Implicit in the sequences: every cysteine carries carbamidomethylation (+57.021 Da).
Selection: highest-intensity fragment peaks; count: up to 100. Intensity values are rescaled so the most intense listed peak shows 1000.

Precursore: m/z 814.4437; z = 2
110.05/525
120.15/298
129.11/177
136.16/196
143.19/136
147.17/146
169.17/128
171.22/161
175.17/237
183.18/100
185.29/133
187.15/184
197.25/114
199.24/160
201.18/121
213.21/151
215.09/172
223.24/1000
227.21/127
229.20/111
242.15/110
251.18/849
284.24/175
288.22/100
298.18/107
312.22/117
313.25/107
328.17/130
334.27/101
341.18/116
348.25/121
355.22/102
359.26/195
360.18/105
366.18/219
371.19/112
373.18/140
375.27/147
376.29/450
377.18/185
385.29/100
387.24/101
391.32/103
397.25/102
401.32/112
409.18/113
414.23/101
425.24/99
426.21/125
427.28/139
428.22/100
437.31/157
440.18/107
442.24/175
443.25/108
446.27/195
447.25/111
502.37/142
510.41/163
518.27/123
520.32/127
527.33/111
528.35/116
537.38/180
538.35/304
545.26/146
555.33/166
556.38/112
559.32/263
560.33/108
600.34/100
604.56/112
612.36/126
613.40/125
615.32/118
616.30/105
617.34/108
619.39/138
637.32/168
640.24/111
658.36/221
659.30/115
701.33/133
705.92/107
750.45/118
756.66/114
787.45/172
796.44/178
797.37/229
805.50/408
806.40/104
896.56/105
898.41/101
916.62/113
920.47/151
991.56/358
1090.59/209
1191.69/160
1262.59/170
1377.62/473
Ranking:
1. HIDATVADFLSALVR | 99%
Error: -0.1 ppm | Intensity explained: 36% | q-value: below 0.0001
Annotation: 120.15: immonium F, 175.17: y1, 223.24: a2, 251.18: b2, 348.25: b3-18, 366.18: b3, 387.24: y3, 409.18: a4, 437.31: b4, 520.32: b5-18, 527.33: y5-18, 528.35: y5-17, 538.35: b5, 545.26: y5, 619.39: b6-18, 637.32: b6, 658.36: y6, 659.30: y6 isotope, 787.45: y7-18, 920.47: y8, 991.56: y9, 1090.59: y10, 1191.69: y11, 1262.59: y12, 1377.62: y13

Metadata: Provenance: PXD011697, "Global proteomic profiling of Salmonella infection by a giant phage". Sample details: organism: Salmonella enterica serovar Typhimurium; material: cells; medium: M9CA medium with glucose. The digest was prepared with trypsin. Instrument for these spectra: Orbitrap Fusion Lumos. Fragment masses are of low resolution, good to about 0.5 m/z.